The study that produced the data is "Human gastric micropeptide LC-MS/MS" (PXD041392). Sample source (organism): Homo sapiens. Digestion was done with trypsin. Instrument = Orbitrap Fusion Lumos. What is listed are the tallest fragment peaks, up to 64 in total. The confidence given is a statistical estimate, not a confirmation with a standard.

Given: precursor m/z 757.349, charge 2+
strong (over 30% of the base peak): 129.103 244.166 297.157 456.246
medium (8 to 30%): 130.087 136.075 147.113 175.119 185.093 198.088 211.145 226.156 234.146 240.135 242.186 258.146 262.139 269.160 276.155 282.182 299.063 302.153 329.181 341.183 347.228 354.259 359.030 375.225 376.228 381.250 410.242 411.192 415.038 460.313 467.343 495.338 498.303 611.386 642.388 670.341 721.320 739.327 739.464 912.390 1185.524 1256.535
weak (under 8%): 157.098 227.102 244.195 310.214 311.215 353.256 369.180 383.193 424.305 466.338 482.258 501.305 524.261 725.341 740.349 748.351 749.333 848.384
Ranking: {"EKASWSSLSM[Oxidation]DEK": "90%"}
PTMs: oxidation on M10; Elemental formula: C63H100N16O25S; Theoretical neutral mass: 1512.6766 Da; Bonds covered: 5 of 12; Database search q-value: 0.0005; Observed mass: 1512.683 Da; Order not fixed by the main ion series: E1-K2, S4-W5, S6-D11
Labelled peaks:
* 129.103 = y1-H2O+
* 240.135 = b2-H2O+
* 147.113 = y1+
* 721.320 = y6-NH3+
* 276.155 = y2+
* 258.146 = b2+
* 329.181 = b3+
* 1256.535 = y11+
* 1185.524 = y10+
* 912.390 = y8+
* 130.087 = y1-NH3+
* 725.341 = p-CH4SO++
* 748.351 = p-H2O++